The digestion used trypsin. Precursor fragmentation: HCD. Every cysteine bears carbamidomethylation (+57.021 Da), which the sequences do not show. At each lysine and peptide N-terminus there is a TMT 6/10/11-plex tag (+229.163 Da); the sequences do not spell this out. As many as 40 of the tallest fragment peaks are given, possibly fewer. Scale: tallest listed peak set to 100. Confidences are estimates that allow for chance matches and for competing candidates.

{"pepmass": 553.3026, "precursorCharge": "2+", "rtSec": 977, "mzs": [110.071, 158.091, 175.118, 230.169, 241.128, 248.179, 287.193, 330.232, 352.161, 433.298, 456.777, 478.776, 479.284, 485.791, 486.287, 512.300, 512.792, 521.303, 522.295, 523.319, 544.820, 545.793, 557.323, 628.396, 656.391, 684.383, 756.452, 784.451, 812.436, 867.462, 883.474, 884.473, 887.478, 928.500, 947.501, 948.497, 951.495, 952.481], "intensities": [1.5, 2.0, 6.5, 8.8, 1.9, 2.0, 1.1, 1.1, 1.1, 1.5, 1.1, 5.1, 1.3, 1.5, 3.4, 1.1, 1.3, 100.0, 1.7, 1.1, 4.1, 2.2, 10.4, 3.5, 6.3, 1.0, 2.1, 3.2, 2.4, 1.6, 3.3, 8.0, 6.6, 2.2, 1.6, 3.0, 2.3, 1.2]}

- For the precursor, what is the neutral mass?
  By the relation M = (m/z − 1.00728) × 2, M is 1104.591 Da.

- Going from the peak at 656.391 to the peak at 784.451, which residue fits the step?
  Gap 128.060: glutamine (Q), residue mass 128.059.

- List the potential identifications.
  GAGAAVQM[Oxidation]R
Confidence: near certain, 99%
Competing matches: n/a

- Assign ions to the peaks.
  y1-NH3 158.09 | y1 175.12 | cleaved tag 230.17 | b1 287.19 | a2 330.23 | b4 486.29 | parent-CH4SO++ 521.30 | b5 557.32 | a6 628.40 | b6 656.39 | a7 756.45 | b7 784.45

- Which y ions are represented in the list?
  y1.

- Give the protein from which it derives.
  Protein scribble homolog (Scrib, Q80U72, Mus musculus), residues 788 to 796.

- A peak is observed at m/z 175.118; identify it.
  The ion observed at m/z 175.118 is y1. It represents the last residue (R), charge 1+.